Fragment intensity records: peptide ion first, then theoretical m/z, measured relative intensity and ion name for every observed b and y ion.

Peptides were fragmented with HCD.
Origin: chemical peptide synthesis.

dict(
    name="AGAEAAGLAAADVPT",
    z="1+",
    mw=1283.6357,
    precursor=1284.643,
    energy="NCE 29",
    peak_list={1068.5320: (230, "b13"), 969.4636: (650, "b12"), 854.4366: (290, "b11"), 783.3995: (700, "b10"), 712.3624: (980, "b9"), 641.3253: (1000, "b8"), 528.2413: (300, "b7"), 471.2198: (300, "b6"), 400.1827: (230, "b5"), 329.1456: (180, "b4"), 316.1867: (10, "y3"), 217.1183: (100, "y2"), 200.1030: (40, "b3")}
)

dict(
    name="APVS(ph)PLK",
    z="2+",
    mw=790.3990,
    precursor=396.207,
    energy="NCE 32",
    peak_list={720.3691: (130, "y6"), 623.3164: (120, "y5"), 524.2480: (110, "y4"), 360.6882: (1000, "y6²⁺"), 357.2496: (260, "y3"), 268.1656: (20, "b3"), 260.1969: (40, "y2"), 169.0972: (110, "b2"), 147.1128: (290, "y1")}
)

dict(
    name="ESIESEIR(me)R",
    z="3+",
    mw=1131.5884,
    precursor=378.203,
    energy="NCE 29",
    peak_list={674.3944: (10, "y5"), 502.2802: (120, "y8²⁺"), 458.7642: (310, "y7²⁺"), 402.2221: (1000, "y6²⁺"), 337.7008: (500, "y5²⁺"), 294.1848: (30, "y4²⁺"), 229.6635: (140, "y3²⁺"), 217.0819: (30, "b2"), 175.1190: (110, "y1")}
)

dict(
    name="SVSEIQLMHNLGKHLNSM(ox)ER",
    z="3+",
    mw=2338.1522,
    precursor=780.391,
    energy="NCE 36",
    peak_list={1314.6583: (140, "y11"), 1200.6154: (210, "y10"), 1087.5312: (240, "y9"), 1077.0332: (190, "y18²⁺"), 1033.5171: (140, "y17²⁺"), 1030.5099: (120, "y8"), 968.9958: (110, "y16²⁺"), 902.4149: (450, "y7"), 848.4245: (380, "y14²⁺"), 791.8825: (310, "y13²⁺"), 765.3560: (400, "y6"), 726.3622: (360, "y12²⁺"), 657.8328: (150, "y11²⁺"), 652.2719: (400, "y5"), 516.2664: (130, "b5"), 451.7111: (130, "y7²⁺"), 403.1823: (420, "b4"), 304.1616: (110, "y2"), 274.1397: (250, "b3"), 187.1077: (1000, "b2"), 175.1190: (530, "y1")}
)

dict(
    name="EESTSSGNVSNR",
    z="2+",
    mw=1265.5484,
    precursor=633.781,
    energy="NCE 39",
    peak_list={1008.4705: (580, "y10"), 921.4385: (350, "y9"), 820.3907: (1000, "y8"), 733.3588: (960, "y7"), 646.3267: (740, "y6"), 589.3052: (210, "y5"), 475.2623: (140, "y4"), 376.1939: (470, "y3"), 259.0925: (270, "b2"), 175.1190: (630, "y1")}
)

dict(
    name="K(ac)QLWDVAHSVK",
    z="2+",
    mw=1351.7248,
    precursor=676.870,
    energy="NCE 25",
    peak_list={1206.6266: (90, "b10"), 1182.6266: (90, "y10"), 1107.5582: (50, "b9"), 1054.5680: (1000, "y9"), 1020.5261: (110, "b8"), 941.4839: (650, "y8"), 812.4301: (60, "b6"), 755.4046: (360, "y7"), 713.3617: (90, "b5"), 640.3777: (210, "y6"), 603.8170: (50, "b10²⁺"), 598.3348: (90, "b4"), 591.8170: (60, "y10²⁺"), 541.3093: (180, "y5"), 527.7877: (30, "y9²⁺"), 470.2722: (170, "y4"), 412.2554: (460, "b3"), 333.2133: (180, "y3"), 299.1714: (840, "b2"), 246.1812: (40, "y2"), 147.1128: (130, "y1")}
)

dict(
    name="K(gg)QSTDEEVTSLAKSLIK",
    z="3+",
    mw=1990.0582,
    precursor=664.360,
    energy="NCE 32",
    peak_list={1059.6772: (170, "y10"), 1031.4640: (240, "b8"), 960.6088: (1000, "y9"), 932.3956: (890, "b7"), 874.9675: (130, "y16²⁺"), 859.5612: (570, "y8"), 810.9382: (490, "y15²⁺"), 803.3530: (380, "b6"), 772.5291: (310, "y7"), 674.3104: (120, "b5"), 659.4450: (500, "y6"), 588.4079: (260, "y5"), 530.3422: (160, "y10²⁺"), 480.8080: (400, "y9²⁺"), 466.7014: (150, "b7²⁺"), 460.3130: (220, "y4"), 430.2842: (260, "y8²⁺"), 402.1801: (100, "b6²⁺"), 371.2037: (260, "b2"), 260.1969: (150, "y2"), 187.1441: (250, "y3²⁺"), 147.1128: (500, "y1")}
)

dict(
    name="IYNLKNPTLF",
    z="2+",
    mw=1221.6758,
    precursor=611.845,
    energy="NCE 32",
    peak_list={1109.5990: (140, "y9"), 1057.6040: (150, "b9"), 946.5356: (560, "y8"), 944.5200: (570, "b8"), 843.4723: (70, "b7"), 832.4927: (210, "y7"), 746.4196: (930, "b6"), 719.4086: (490, "y6"), 632.3766: (200, "b5"), 591.3137: (220, "y5"), 529.3057: (20, "b9²⁺"), 504.2816: (260, "b4"), 477.2708: (410, "y4"), 472.7636: (110, "b8²⁺"), 422.2398: (50, "b7²⁺"), 391.1976: (1000, "b3"), 380.2180: (30, "y3"), 373.7134: (20, "b6²⁺"), 279.1703: (710, "y2"), 277.1547: (890, "b2"), 166.0863: (880, "y1")}
)

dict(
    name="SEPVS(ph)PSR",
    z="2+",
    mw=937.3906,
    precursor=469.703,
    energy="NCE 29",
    peak_list={722.3233: (230, "y6"), 625.2705: (20, "y5"), 526.2021: (70, "y4"), 361.6653: (1000, "y6²⁺"), 359.2037: (150, "y3"), 262.1510: (10, "y2"), 217.0819: (150, "b2"), 175.1190: (20, "y1")}
)

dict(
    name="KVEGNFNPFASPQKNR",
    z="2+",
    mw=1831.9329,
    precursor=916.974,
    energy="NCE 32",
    peak_list={1704.8452: (30, "y15"), 1605.7769: (110, "y14"), 1544.7856: (10, "b14"), 1476.7343: (160, "y13"), 1419.7128: (50, "y12"), 1416.6907: (10, "b13"), 1305.6698: (150, "y11"), 1288.6321: (20, "b12"), 1191.5793: (50, "b11"), 1158.6014: (320, "y10"), 1104.5472: (50, "b10"), 1044.5585: (1000, "y9"), 1033.5101: (30, "b9"), 947.5057: (90, "y8"), 886.4418: (30, "b8"), 852.9263: (90, "y15²⁺"), 803.3920: (180, "y14²⁺"), 800.4373: (190, "y7"), 789.3890: (220, "b7"), 738.8707: (60, "y13²⁺"), 729.4002: (340, "y6"), 675.3461: (110, "b6"), 653.3386: (20, "y11²⁺"), 642.3682: (300, "y5"), 579.8044: (30, "y10²⁺"), 545.3154: (20, "y4"), 528.2776: (40, "b5"), 522.7829: (50, "y9²⁺"), 417.2568: (50, "y3"), 414.2347: (20, "b4"), 357.2133: (80, "b3"), 289.1619: (70, "y2"), 228.1707: (30, "b2"), 175.1190: (90, "y1")}
)

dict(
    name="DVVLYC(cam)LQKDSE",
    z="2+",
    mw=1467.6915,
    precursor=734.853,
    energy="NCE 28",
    peak_list={1321.6456: (20, "b11"), 1254.6035: (70, "y10"), 1234.6136: (80, "b10"), 1155.5350: (240, "y9"), 1042.4509: (450, "y8"), 991.4918: (20, "b8"), 879.3876: (350, "y7"), 863.4332: (40, "b7"), 750.3491: (50, "b6"), 719.3570: (160, "y6"), 661.3265: (20, "b11²⁺"), 627.8054: (20, "y10²⁺"), 606.2729: (150, "y5"), 590.3184: (70, "b5"), 578.2712: (30, "y9²⁺"), 521.7291: (60, "y8²⁺"), 478.2144: (350, "y4"), 440.1975: (20, "y7²⁺"), 427.2551: (300, "b4"), 350.1194: (30, "y3"), 314.1711: (1000, "b3"), 235.0925: (190, "y2"), 215.1026: (770, "b2"), 148.0604: (180, "y1")}
)

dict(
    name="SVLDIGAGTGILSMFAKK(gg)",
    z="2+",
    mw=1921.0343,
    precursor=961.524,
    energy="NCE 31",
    peak_list={1622.8571: (80, "y15"), 1507.8301: (80, "y14"), 1394.7461: (770, "y13"), 1337.7246: (230, "y12"), 1266.6875: (520, "y11"), 1209.6660: (180, "y10"), 1108.6183: (400, "y9"), 1051.5969: (110, "y8"), 984.5360: (50, "b11"), 938.5128: (460, "y7"), 871.4520: (60, "b10"), 868.4742: (110, "y16²⁺"), 825.4287: (450, "y6"), 814.4305: (50, "b9"), 811.9322: (50, "y15²⁺"), 754.4187: (110, "y14²⁺"), 738.3967: (180, "y5"), 713.3828: (70, "b8"), 697.8766: (60, "y13²⁺"), 656.3614: (100, "b7"), 607.3562: (300, "y4"), 585.3243: (60, "b6"), 528.3028: (140, "b5"), 460.2878: (290, "y3"), 415.2187: (1000, "b4"), 389.2507: (400, "y2"), 300.1918: (150, "b3"), 261.1557: (250, "y1"), 187.1077: (590, "b2")}
)

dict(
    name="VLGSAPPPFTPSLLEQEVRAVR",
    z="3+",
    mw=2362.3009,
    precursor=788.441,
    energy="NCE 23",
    peak_list={1076.0814: (240, "y20²⁺"), 1047.5708: (30, "y19²⁺"), 1004.0547: (80, "y18²⁺"), 968.5362: (1000, "y17²⁺"), 920.0098: (120, "y16²⁺"), 871.4834: (30, "y15²⁺"), 525.3031: (10, "b6"), 429.2512: (30, "y7²⁺"), 428.2504: (150, "b5"), 357.2133: (30, "b4"), 270.1812: (30, "b3"), 213.1598: (80, "b2")}
)

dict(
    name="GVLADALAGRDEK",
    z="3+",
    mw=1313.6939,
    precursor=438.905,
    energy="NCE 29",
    peak_list={1045.5272: (100, "y10"), 974.4902: (300, "y9"), 859.4632: (280, "y8"), 788.4261: (340, "y7"), 675.3420: (1000, "y6"), 604.3049: (380, "y5"), 579.8093: (850, "y11²⁺"), 523.2673: (950, "y10²⁺"), 487.7487: (580, "y9²⁺"), 430.2352: (420, "y8²⁺"), 394.7167: (130, "y7²⁺"), 338.1747: (30, "y6²⁺"), 276.1554: (360, "y2"), 270.1812: (110, "b3"), 157.0972: (410, "b2"), 147.1128: (120, "y1")}
)